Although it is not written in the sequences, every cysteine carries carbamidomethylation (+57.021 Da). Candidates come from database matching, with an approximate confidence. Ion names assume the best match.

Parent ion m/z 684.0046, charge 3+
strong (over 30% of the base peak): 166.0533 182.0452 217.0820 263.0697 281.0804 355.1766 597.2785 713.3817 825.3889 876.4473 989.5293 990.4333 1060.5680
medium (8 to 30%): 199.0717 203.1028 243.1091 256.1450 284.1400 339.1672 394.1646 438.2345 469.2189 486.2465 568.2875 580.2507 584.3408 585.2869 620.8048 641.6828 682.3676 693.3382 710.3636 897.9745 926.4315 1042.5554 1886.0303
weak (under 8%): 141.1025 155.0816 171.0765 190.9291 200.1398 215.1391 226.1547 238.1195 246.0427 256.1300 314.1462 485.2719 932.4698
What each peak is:
- 155.0816: internal PG
- 166.0533: y1
- 203.1028: internal TT
- 217.0820: y2-CH4SO
- 226.1547: b2
- 238.1195: internal PGT-H2O
- 243.1091: internal NQ
- 256.1300: internal PGT
- 256.1450: internal PW-CO
- 263.0697: y2-H2O
- 281.0804: y2
- 284.1400: internal PW
- 314.1462: internal ANQ
- 355.1766: internal APW
- 394.1646: y3
- 469.2189: internal PWAN
- 485.2719: b5
- 584.3408: b6
- 585.2869: internal PGTTVE
- 597.2785: internal PWANQ
- 710.3636: internal PWANQI
- 713.3817: b7
- 876.4473: b8
- 926.4315: y8-CH4SO
- 989.5293: b9
- 990.4333: y8
- 1042.5554: b10-H2O
- 1060.5680: b10
Ranking:
1) KPGTTVEYLAPWANQIDM(ox) (prob. 99%)
Mods: oxidation on M18 | Monoisotopic mass: 2048.9877 Da | Intensity explained: 76% | Backbone bonds with an ion: 10 of 17 | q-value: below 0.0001 | Protein match: Ribulose-phosphate 3-epimerase (Rpe, Q8VEE0) | Position in protein: 120-137

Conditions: The analysis was done without digesting the sample with a protease. Data acquired on Q Exactive.